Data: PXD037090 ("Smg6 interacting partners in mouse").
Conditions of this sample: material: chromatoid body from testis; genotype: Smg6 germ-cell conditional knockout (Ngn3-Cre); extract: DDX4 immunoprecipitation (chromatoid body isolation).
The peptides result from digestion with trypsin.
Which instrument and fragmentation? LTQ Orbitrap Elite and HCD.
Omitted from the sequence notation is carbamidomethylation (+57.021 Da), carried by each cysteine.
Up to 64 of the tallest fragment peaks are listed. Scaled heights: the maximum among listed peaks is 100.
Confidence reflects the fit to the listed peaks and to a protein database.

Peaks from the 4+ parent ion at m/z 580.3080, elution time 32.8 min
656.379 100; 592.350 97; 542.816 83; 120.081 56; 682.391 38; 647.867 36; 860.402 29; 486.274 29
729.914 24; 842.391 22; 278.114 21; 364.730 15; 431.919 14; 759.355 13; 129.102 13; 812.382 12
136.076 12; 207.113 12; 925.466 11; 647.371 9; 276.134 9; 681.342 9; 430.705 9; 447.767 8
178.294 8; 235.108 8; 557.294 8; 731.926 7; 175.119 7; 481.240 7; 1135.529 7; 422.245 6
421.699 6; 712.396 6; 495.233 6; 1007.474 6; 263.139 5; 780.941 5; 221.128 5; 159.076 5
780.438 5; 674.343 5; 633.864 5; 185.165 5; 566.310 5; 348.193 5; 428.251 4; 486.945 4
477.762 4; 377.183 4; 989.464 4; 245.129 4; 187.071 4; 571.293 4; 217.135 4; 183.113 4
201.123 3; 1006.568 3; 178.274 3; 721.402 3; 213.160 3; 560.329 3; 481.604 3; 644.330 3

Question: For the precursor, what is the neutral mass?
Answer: It comes to 2317.203 Da, via (m/z − 1.00728) × 4.

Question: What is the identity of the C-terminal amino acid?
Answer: Residue: arginine (R).

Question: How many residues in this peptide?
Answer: A total of 20 residues.

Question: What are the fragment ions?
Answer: y1 +R = 175.119 | y6++ = 364.730 | y7++ +D = 422.245 | y8++ +Q = 486.274 | y9++ +L = 542.816 | y10++ +V = 592.350 | y11++ +Q = 656.379 | y12++ +F = 729.914 | y12+++ = 486.945 | y13++ +T = 780.438 | b2 +DA = 187.071 | b4 +KL = 428.251 | b5 +E = 557.294 | b6 +S = 644.330 | b7 +D = 759.355 | b8 +T = 860.402 | b8++ = 430.705 | b9 +F = 1007.474 | b10 +Q = 1135.529 | b12++ +VL = 674.343 | y8-NH3++ = 477.762 | y11-H2O++ = 647.371 | y11-NH3++ = 647.867 | y12-NH3++ = 721.402 | b8-H2O = 842.391 | b8-H2O++ = 421.699 | b9-H2O = 989.464 | b9-H2O++ = 495.233 | a2 = 159.076 | int(VL-CO) = 185.165 | int(VL) = 213.160 | int(FQ) = 276.134 | int(TFQ) = 377.183 | imm F = 120.081 | y13++ M+1 = 780.941

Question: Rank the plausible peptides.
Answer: DAKLESDTFQVLQDVANRLR
Assignment confidence: 99%

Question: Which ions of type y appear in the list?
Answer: y1, y6, y7, y8, y9, y10, y11, y12 and y13.